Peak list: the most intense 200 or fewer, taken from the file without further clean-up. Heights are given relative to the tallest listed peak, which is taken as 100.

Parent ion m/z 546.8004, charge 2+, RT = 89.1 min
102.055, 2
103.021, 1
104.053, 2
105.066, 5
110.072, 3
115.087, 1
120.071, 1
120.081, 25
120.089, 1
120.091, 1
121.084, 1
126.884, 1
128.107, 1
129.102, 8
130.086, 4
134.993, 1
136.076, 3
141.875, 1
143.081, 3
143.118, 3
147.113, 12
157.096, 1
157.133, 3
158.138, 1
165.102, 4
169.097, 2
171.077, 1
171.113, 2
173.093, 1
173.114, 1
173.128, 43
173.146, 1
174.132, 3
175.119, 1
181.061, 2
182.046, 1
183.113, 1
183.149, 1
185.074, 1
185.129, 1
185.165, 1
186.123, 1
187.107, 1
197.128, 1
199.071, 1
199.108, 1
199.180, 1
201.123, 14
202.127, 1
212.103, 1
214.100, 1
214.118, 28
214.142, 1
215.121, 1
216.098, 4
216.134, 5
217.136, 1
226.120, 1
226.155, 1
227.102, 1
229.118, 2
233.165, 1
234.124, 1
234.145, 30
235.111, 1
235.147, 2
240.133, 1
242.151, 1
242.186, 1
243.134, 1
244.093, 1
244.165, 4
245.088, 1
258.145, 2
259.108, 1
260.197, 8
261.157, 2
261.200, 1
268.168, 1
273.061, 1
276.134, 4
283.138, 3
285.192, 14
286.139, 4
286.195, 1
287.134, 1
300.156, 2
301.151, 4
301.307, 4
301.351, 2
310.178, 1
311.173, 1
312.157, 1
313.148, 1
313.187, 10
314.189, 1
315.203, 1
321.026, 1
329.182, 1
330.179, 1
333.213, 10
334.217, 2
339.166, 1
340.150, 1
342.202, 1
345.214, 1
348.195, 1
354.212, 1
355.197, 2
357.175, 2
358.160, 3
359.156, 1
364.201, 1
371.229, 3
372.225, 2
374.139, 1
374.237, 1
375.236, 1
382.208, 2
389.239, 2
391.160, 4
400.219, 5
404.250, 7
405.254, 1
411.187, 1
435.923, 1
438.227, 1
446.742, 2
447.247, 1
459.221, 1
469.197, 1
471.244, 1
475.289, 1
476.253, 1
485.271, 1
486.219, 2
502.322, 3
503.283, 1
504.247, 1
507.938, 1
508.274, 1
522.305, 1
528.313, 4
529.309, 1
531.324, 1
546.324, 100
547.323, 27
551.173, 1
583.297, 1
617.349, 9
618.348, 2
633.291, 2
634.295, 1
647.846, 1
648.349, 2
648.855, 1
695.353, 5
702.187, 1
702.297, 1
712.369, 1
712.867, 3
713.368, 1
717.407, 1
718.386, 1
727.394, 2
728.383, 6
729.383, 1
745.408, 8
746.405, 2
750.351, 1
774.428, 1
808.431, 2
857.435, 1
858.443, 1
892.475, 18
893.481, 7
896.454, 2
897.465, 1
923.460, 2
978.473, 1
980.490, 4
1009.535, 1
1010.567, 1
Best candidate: SLFQDLELK (prob. 99%)
Mods: none
Elemental formula: C50H81N11O16
Monoisotopic mass: 1091.5863 Da
Error: -0.0 ppm
Share of listed intensity explained: 34%
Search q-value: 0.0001
Protein: Glutamate receptor 2 (Gria2, P23819)
Organism: Mus musculus
Measured neutral mass: 1091.586 Da
Peak labels:
102.055 → imm E
120.081 → imm F
121.084 → imm F iso1
129.102 → y1-H2O
130.086 → y1-NH3
147.113 → y1
173.128 → a2
174.132 → a2 iso1
183.113 → b2-H2O
201.123 → b2
202.127 → b2 iso1
242.186 → y2-H2O
260.197 → y2
261.200 → y2 iso1
330.179 → b3-H2O
340.150 → int DLE-H2O
348.195 → b3
357.175 → int QDL
358.160 → int DLE
364.201 → y6-H2O++
371.229 → y3-H2O
389.239 → y3
391.160 → int FQD
438.227 → y7-NH3++
446.742 → y7++
447.247 → y7++ iso1
459.221 → b4-NH3
471.244 → int DLEL
476.253 → b4
486.219 → int QDLE
502.322 → y4
503.283 → y8++
504.247 → int LFQD
617.349 → y5
618.348 → y5 iso1
727.394 → y6-H2O
728.383 → y6-NH3
729.383 → y6-NH3 iso1
745.408 → y6
746.405 → y6 iso1
892.475 → y7
893.481 → y7 iso1

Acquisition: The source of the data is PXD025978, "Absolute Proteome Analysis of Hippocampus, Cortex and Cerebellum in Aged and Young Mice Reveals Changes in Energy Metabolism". Biological source: Mus musculus. Conditions of this sample: strain: C57BL/10J; extract: SDS lysate, MED FASP LysC and trypsin digest. Proteins were proteolysed with trypsin. Note that the data were acquired on Q Exactive HF with HCD fragmentation.